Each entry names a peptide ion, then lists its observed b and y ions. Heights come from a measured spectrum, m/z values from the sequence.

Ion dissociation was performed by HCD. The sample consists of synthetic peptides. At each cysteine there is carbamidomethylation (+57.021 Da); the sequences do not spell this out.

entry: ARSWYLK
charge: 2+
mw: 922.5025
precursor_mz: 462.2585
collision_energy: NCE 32
peak_mz: [147.113,228.146,251.132,260.197,315.178,332.664,423.260,501.257,664.320,696.372,777.404]
ab: [45,4,2,16,3,1,3,32,100,4,37]
ion: ["y1","b2","b4++","y2","b3","b5++","y3","b4","b5","y5","b6"]

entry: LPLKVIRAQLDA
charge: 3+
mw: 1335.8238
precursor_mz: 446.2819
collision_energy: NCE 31
peak_mz: [205.082,211.144,324.228,410.792,446.225,452.323,510.340,551.392,566.882,612.377,624.395,786.447,885.515,1013.610,1019.672]
ab: [37,58,8,4,5,6,100,7,10,10,36,7,15,12,12]
ion: ["y2","b2","b3","b7++","y4","b4","b9++","b5","b10++","y11++","b11++","y7","y8","y9","b9"]

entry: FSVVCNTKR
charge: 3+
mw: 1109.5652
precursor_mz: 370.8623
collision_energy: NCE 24
peak_mz: [175.119,235.108,303.214,339.671,389.205,404.262,438.740,482.256,518.305,678.335,777.404]
ab: [8,15,3,31,76,6,60,100,20,73,47]
ion: ["y1","b2","y2","y5++","y6++","y3","y7++","y8++","y4","y5","y6"]